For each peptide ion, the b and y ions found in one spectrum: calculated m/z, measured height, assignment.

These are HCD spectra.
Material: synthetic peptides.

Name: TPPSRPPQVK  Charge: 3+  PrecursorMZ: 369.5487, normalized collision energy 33
[147.11,23] [y1],
[199.11,12] [b2],
[246.18,11] [y2],
[406.24,6] [y7++],
[454.77,100] [y8++],
[471.29,3] [y4],
[503.30,8] [y9++],
[568.35,9] [y5],
[724.45,3] [y6],
[811.48,12] [y7],
[908.53,9] [y8]

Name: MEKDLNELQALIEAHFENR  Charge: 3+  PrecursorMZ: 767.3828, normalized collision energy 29
[175.12,47] [y1],
[261.09,25] [b2],
[289.16,34] [y2],
[351.67,15] [y5++],
[387.19,33] [y6++],
[389.19,14] [b3],
[418.20,19] [y3],
[430.69,11] [b7++],
[451.71,19] [y7++],
[504.21,17] [b4],
[508.25,43] [y8++],
[551.27,32] [b9++],
[564.79,29] [y9++],
[565.27,40] [y4],
[586.78,42] [b10++],
[600.31,28] [y10++],
[617.30,21] [b5],
[643.33,24] [b11++],
[664.34,24] [y11++],
[699.87,12] [b12++],
[702.33,61] [y5],
[720.88,24] [y12++],
[773.37,62] [y6],
[785.40,27] [y13++],
[842.43,40] [y14++],
[902.41,72] [y7],
[956.48,100] [y16++],
[1006.49,20] [b17++],
[1015.50,76] [y8],
[1020.53,72] [y17++],
[1128.58,32] [y9],
[1172.56,21] [b10],
[1199.62,27] [y10]

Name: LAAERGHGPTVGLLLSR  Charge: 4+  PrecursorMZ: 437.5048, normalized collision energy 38
[175.12,57] [y1],
[185.13,15] [b2],
[188.12,2] [y3++],
[244.66,4] [y4++],
[256.17,2] [b3],
[262.15,43] [y2],
[368.20,5] [b7++],
[375.24,100] [y3],
[396.71,36] [b8++],
[445.24,10] [b9++],
[488.32,52] [y4],
[495.76,29] [b10++],
[545.29,7] [b11++],
[545.31,7] [y16+++],
[573.80,26] [b12++],
[598.33,4] [b6],
[601.40,4] [y5],
[630.35,3] [b13++],
[658.42,17] [y6],
[735.39,21] [b7],
[792.41,36] [b8]

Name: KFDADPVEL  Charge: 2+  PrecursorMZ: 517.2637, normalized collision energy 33
[132.10,51] [y1],
[261.14,8] [y2],
[276.17,3] [b2],
[289.13,1] [b5++],
[337.66,9] [b6++],
[360.21,1] [y3],
[387.20,1] [b7++],
[391.20,6] [b3],
[457.27,3] [y4],
[462.23,10] [b4],
[577.26,100] [b5],
[674.31,24] [b6],
[773.38,58] [b7],
[902.43,20] [b8]

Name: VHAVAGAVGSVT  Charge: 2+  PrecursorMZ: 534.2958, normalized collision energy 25
[120.07,13] [y1],
[219.13,21] [y2],
[237.13,6] [b2],
[303.67,2] [b7++],
[306.17,2] [y3],
[308.17,4] [b3],
[353.21,23] [b8++],
[363.19,4] [y4],
[381.72,15] [b9++],
[407.24,6] [b4],
[425.23,25] [b10++],
[462.26,4] [y5],
[474.77,4] [b11++],
[478.28,5] [b5],
[535.30,4] [b6],
[606.34,37] [b7],
[705.40,32] [b8],
[762.43,21] [b9],
[831.46,100] [y10],
[849.46,53] [b10],
[948.53,5] [b11]